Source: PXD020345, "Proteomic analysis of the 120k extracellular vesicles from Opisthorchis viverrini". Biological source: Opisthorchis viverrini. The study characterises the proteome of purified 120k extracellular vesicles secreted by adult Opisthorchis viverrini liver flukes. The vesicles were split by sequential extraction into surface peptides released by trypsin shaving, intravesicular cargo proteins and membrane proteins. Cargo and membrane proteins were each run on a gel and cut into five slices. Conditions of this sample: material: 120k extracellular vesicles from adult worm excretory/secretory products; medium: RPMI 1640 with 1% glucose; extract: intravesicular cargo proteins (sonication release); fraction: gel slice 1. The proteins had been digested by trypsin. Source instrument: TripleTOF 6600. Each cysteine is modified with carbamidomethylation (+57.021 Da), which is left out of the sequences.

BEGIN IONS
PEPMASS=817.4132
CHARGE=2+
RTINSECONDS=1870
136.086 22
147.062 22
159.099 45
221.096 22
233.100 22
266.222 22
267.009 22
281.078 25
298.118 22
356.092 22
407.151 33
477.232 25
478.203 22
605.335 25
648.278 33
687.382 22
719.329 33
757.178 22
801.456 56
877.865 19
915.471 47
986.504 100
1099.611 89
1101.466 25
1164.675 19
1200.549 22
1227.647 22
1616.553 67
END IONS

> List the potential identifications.
  YGWQLANPVTEDLK, confident, 99%

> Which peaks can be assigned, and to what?
y(5) = 605.335, y(7) = 801.456, y(8) = 915.471, y(9) = 986.504, y(10) = 1099.611, y(11) = 1227.647, b(2) = 221.096, b(6) = 719.329, y(6)-NH3 = 687.382

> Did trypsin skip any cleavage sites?
Count: 0.

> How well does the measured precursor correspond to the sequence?
Theoretical m/z 817.4147; mass error -1.8 ppm.

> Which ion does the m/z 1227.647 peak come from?
The peak at m/z 1227.647 is y(11): the last 11 residues (QLANPVTEDLK), charge 1+.